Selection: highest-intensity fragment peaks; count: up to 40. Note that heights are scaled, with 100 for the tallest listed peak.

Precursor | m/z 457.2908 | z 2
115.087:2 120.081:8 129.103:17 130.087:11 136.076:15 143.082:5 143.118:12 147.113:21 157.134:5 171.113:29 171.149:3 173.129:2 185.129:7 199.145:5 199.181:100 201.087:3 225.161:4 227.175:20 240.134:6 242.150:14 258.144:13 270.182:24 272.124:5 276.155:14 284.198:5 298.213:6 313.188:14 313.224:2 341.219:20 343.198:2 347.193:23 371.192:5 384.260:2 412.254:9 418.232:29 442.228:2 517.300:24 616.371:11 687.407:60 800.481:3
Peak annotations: {"y1 +K": 147.113, "y2 +E": 276.155, "y3 +A": 347.193, "y4 +A": 418.232, "y5 +V": 517.300, "y6 +V": 616.371, "y7 +A": 687.407, "y8 +I": 800.481, "b2 +LI": 227.175, "b3 +A": 298.213, "y1-18": 129.103, "y1-17": 130.087, "y2-18": 258.144, "a2": 199.181, "internal-AA-28": 115.087, "internal-AA": 143.082, "internal-AV-28": 143.118, "internal-IA-28": 157.134, "internal-AV": 171.113, "internal-VV-28": 171.149, "internal-IA": 185.129, "internal-VV": 199.145, "internal-AE": 201.087, "internal-VAA": 242.150, "internal-AVV": 270.182, "internal-AAE": 272.124, "internal-IAV": 284.198, "internal-AVVA": 341.219, "internal-VAAE": 371.192}
Match: LIAVVAAEK - very high, 99%
Modifications: none
Matched intensity: 88%
Bonds covered: 8 of 8
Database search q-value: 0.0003
Protein: TPR domain-containing protein (TPE_2396, S5ZWS9)
Precursor neutral mass: 912.567 Da
Residues the ladder does not order: none

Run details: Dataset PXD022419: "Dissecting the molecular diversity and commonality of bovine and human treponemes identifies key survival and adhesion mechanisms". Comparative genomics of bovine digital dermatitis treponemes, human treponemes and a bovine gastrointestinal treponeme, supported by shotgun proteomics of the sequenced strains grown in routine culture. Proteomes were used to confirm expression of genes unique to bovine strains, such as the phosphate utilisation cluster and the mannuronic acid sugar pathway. Sample details: organism: Treponema pedis; material: cell pellet. The proteins had been digested by trypsin. The spectra were recorded on Q Exactive.